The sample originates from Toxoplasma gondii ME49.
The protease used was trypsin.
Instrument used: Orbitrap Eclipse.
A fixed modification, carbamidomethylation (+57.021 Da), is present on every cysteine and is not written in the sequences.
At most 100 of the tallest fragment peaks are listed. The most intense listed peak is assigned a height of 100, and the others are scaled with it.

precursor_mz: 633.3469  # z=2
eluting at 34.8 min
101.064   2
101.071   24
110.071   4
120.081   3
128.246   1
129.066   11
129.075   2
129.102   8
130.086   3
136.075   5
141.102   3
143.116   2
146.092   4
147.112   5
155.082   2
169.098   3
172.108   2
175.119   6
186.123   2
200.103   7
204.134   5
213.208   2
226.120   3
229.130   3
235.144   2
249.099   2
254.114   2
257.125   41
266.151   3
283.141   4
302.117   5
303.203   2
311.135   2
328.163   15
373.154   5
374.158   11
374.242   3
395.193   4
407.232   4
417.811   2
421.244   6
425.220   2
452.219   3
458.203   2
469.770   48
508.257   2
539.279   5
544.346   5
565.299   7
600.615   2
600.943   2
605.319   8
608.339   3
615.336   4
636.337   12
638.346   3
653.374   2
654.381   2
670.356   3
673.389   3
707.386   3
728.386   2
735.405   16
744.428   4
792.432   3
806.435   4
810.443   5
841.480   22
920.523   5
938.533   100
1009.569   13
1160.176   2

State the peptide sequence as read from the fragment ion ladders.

The precursor has m/z 633.3469 and charge 2+, which gives a neutral mass of 1264.679 Da.

From a start of water plus a proton (19.018), the y ions read from the C-terminal end:
y1 147.112: +128.094 = K
y2 204.134: +57.022 = G
y3 303.203: +99.069 = V
y4 374.242: +71.039 = A
y6 544.346: +170.104 = a gap that fits A + V, or G + L/I (order open)
y7 673.389: +129.043 = E
y8 744.428: +71.039 = A
y9 841.480: +97.052 = P
y10 938.533: +97.053 = P
y11 1009.569: +71.036 = A
The gap from the last y ion to the whole peptide (MH+) is 256.12, which corresponds to a mass that would fit Q + Q

The b ions, taken from the N-terminus, build up from a proton (1.007):
b? 129.066: +128.059 = a gap that fits Q, or A + G (order open)
b? 257.125: +128.059 = Q
b? 328.163: +71.038 = A
b? 425.220: +97.057 = P

The steps fix <gap 128.059>QAPPAE<gap 170.104>AVGK, where a mass stands for residues that they leave open.

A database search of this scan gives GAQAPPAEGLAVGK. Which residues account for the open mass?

128.059: GA, 128.059 by calculation
170.104: GL, 170.106 by calculation
The whole peptide comes to 1264.678 Da, against 1264.679 measured.

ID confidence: 0.99
Peak assignments: a2 = 101.071, b2 = 129.066, y1-H2O = 129.102, y1-NH3 = 130.086, int(AP-CO) = 141.102, y1 = 147.112, int(AP) = 169.098, int(AQ-CO) = 172.108, y2-H2O = 186.123, int(AQ) = 200.103, y2 = 204.134, a3 = 229.130, b3 = 257.125, int(APP) = 266.151, y3 = 303.203, b4-NH3 = 311.135, b4 = 328.163, y4 = 374.242, int(PPAE) = 395.193, y9++ = 421.244, b5 = 425.220, int(PPAEG) = 452.219, y10++ = 469.770, y6 = 544.346, int(PPAEGL) = 565.299, y7 = 673.389, y8 = 744.428, y9 = 841.480, y10-H2O = 920.523, y10 = 938.533, y11 = 1009.569